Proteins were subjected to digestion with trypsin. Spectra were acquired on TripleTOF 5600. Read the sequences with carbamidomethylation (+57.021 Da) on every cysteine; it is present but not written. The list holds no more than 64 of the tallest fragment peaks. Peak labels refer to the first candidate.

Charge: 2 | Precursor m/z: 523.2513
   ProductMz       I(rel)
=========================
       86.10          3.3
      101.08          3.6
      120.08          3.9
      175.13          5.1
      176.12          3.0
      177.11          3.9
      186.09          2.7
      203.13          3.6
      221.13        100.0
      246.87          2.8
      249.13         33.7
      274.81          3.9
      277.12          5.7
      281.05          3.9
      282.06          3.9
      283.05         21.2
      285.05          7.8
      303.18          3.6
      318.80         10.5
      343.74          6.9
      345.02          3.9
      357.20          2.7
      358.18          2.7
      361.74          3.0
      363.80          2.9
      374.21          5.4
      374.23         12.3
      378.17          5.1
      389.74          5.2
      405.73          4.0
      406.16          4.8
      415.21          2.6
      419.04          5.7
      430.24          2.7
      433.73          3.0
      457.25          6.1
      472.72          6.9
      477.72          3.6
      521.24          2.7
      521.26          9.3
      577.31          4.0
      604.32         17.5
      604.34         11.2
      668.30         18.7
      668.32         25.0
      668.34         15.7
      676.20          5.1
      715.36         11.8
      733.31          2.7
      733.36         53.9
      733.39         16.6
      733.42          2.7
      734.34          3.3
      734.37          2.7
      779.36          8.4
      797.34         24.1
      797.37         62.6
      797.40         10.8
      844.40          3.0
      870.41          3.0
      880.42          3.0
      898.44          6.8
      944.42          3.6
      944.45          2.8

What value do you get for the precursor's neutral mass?
Take the m/z, subtract 1.00728, multiply what remains by 2, and you get 1044.488 Da.

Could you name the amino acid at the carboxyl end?
Arginine, i.e. R.

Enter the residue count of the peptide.
Number of residues: 8.

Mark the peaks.
175.13 y1 +R; 303.18 y2 +Q; 374.21 y3 +A; 521.26 y4 +M(ox); 668.32 y5 +F; 797.37 y6 +E; 944.42 y7 +F; 472.72 y7(2+); 249.13 b2 +TF; 378.17 b3 +E; 357.20 y3-17; 457.25 y4-64; 779.36 y6-18; 221.13 a2; 277.12 int FE; 120.08 imm(F)

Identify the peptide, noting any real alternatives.
TFEFM(ox)AQR
Match confidence: 0.99
Other possibilities: none found

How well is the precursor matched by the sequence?
From the calculated m/z, 523.2422, an error of +17.4 ppm follows.

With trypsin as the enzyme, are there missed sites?
Count: 0.

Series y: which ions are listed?
y1, y2, y3, y4, y5, y6 and y7.